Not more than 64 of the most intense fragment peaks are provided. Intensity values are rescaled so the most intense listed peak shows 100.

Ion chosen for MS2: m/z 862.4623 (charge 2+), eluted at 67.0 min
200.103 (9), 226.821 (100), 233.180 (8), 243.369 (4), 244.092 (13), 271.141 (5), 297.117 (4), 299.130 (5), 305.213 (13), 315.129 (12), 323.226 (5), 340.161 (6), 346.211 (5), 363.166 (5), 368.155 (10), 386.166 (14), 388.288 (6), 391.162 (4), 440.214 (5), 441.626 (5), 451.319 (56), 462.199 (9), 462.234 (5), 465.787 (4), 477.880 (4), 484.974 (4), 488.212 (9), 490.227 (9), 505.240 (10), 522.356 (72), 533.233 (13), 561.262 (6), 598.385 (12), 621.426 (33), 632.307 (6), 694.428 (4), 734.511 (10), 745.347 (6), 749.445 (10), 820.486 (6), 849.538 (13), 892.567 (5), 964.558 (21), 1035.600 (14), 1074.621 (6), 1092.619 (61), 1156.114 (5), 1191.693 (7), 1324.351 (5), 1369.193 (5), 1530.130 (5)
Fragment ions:
y1	451.319
y2	522.356
y3	621.426
y4	734.511
y5	849.538
y6	964.558
y7	1035.600
y8	1092.619
y9	1191.693
b3	200.103
b4	271.141
b5	386.166
b6	533.233
b7	632.307
y8-H2O	1074.621
b5-H2O	368.155
a6	505.240
int GAD	244.092
int AGAD	315.129
int GADF	391.162
cleaved tag	305.213
Likeliest peptide: AAGADFVGADDLVAK[+304.2071]
P(correct): 99%
Runners-up: none close
Monoisotopic mass: 1722.9113 Da
Error: -0.7 ppm
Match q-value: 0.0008
Organism: Bdellovibrio bacteriovorus
Residues the ladder does not order: A1-G3

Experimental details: Cleavage enzyme: trypsin. The instrument in this experiment was Orbitrap Fusion Lumos.